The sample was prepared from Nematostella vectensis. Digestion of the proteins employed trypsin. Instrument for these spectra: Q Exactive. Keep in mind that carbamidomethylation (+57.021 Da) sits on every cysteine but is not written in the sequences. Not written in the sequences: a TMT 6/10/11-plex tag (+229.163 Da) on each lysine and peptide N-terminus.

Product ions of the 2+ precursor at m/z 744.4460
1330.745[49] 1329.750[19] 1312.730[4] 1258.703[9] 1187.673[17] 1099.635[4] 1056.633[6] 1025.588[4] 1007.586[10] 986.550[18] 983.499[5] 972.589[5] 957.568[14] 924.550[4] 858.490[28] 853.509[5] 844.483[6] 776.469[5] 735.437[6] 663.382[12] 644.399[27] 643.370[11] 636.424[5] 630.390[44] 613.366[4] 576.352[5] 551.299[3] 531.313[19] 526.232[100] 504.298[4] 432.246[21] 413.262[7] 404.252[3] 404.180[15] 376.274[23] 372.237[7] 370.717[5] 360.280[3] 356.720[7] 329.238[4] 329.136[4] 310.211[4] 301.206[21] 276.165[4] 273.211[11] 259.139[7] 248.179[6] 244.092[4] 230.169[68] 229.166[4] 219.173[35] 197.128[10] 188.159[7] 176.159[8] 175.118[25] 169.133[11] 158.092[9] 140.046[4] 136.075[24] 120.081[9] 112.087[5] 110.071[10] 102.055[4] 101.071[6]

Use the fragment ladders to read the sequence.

The neutral mass calculated from the precursor m/z 744.4460 and charge 2+ is 1486.877 Da.

From the C-terminus, the y series, with water plus one proton (19.018) as its origin:
y1 175.118: +156.100 = R
y2 276.165: +101.047 = T
y? 630.390: +354.225 = a gap of unknown composition
y? 844.483: +214.093 = a gap that could be D + V
y? 957.568: +113.085 = L/I
y? 1056.633: +99.065 = V
y? 1187.673: +131.040 = M
Going from the last y ion to the whole peptide (MH+): 300.21 = A with the terminal +229.16

Series: b; read from: N-terminus; start: a proton (1.007):
b1 301.206: +300.199 = A with the terminal +229.16
b2 432.246: +131.040 = M
b3 531.313: +99.067 = V
b4 644.399: +113.086 = L/I
b6 858.490: +214.091 = a gap that could be D + V
b7 986.550: +128.060 = Q
b8 1099.635: +113.085 = L/I
MH+ - H2O - last b ion: 370.24 = a gap of unknown composition

b 1099.635 plus y 276.165 differs from the neutral mass plus two protons by 113.09 = L/I

These steps get as far as AMVL(214.091 Da)QLLTR, leaving the gaps open. L stands for leucine or isoleucine, which have the same mass.

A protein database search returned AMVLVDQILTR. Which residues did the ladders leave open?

214.091 = VD (calculated 214.095)
Calculated mass 1486.874 Da; observed 1486.877 Da.

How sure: 99%
Peak annotations: imm(Q) (101.071), imm(R-NH3) (112.087), y1-NH3 (158.092), y1 (175.118), whole tag (230.169), y2-NH3 (259.139), a1 (273.211), y2 (276.165), b1 (301.206), a2 (404.252), b2 (432.246), b3 (531.313), y5-NH3 (613.366), y5 (630.390), b4 (644.399), precursor-H2O++ (735.437), y7 (844.483), b6 (858.490), y8 (957.568), b7 (986.550), y9 (1056.633), b8 (1099.635), y10 (1187.673)